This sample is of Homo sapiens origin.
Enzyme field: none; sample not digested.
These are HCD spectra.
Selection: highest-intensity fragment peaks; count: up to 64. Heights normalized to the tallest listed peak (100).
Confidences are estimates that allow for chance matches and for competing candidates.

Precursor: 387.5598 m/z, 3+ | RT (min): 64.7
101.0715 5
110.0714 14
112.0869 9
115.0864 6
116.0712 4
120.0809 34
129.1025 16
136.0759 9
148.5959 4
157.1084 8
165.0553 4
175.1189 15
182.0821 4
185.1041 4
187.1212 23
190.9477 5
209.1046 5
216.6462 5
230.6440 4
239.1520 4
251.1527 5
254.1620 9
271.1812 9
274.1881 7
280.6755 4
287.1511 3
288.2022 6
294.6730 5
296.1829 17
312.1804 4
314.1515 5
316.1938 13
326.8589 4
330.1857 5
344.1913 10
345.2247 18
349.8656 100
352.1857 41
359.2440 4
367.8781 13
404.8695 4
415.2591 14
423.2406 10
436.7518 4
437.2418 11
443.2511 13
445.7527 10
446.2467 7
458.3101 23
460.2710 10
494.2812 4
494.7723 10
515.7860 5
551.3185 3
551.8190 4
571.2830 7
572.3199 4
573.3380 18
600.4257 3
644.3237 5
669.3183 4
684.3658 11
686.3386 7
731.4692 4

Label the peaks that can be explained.
* 288.2022 = y2
* 458.3101 = y4
* 573.3380 = y5
* 157.1084 = b2++
* 460.2710 = b3
* 230.6440 = b3++
* 294.6730 = b4++
* 352.1857 = b5++
* 437.2418 = b7++
* 271.1812 = y2-NH3
* 684.3658 = y6-NH3
* 494.2812 = y8-NH3++
* 296.1829 = b2-NH3
* 148.5959 = b2-NH3++
* 443.2511 = b3-NH3
* 686.3386 = b5-NH3
* 101.0715 = immonium Q
* 112.0869 = immonium R-NH3
* 120.0809 = immonium F

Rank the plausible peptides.
- RRFQDAVRL, 99%

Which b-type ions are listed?
b2, b3, b4, b5 and b7.

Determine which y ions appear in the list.
y2, y4 and y5.

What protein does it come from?
ATP-dependent 6-phosphofructokinase, platelet type (PFKP, Q01813), residues 374 to 382.

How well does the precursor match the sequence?
The computed m/z is 387.5598; the error is therefore +0.1 ppm.